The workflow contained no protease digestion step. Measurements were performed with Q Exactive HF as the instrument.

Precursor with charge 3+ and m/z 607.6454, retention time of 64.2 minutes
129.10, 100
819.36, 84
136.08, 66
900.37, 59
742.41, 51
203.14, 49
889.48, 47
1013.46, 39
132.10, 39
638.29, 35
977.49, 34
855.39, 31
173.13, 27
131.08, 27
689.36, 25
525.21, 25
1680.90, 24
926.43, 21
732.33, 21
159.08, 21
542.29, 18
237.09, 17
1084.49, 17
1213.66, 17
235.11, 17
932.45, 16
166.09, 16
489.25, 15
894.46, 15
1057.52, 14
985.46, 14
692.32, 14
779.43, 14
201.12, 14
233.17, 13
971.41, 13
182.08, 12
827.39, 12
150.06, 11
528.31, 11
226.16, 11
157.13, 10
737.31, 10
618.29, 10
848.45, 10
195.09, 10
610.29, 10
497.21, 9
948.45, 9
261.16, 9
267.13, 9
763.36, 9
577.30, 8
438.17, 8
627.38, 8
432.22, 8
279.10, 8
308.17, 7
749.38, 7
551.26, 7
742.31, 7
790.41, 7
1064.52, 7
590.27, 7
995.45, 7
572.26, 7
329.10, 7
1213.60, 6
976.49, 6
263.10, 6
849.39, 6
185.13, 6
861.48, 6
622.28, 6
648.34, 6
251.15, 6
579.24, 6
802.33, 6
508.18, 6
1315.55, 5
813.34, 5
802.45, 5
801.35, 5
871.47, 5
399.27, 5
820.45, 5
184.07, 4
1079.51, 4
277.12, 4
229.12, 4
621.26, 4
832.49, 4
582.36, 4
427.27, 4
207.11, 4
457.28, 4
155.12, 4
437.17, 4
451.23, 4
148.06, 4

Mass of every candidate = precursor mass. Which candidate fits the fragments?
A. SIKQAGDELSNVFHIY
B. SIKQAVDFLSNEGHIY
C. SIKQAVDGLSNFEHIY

Option B. Compare the matched b and y ions: 5 for A, 14 for B and 8 for C.

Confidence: 99%
Peak annotations: 136.08 [imm(Y)]; 173.13 [a2]; 182.08 [y1]; 201.12 [b2]; 308.17 [internal-GHI]; 427.27 [internal-KQAV]; 432.22 [y3]; 438.17 [internal-NEGH]; 457.28 [b4]; 489.25 [y4]; 528.31 [b5]; 618.29 [y5]; 627.38 [b6]; 732.33 [y6]; 742.41 [b7]; 801.35 [y7-H2O]; 802.33 [y7-NH3]; 819.36 [y7]; 861.48 [a8]; 871.47 [b8-H2O]; 889.48 [b8]; 932.45 [y8]; 1079.51 [y9]
Looks chimeric with: SAYDGKDYIAL [z=2] - 132.10 [y1]; 159.08 [b2]; 203.14 [y2]; 437.17 [b4]; 622.28 [b6]; 737.31 [b7]; 779.43 [y7]; 894.46 [y8]; 900.37 [b8]; 1013.46 [b9]; 1057.52 [y9]; 1084.49 [b10]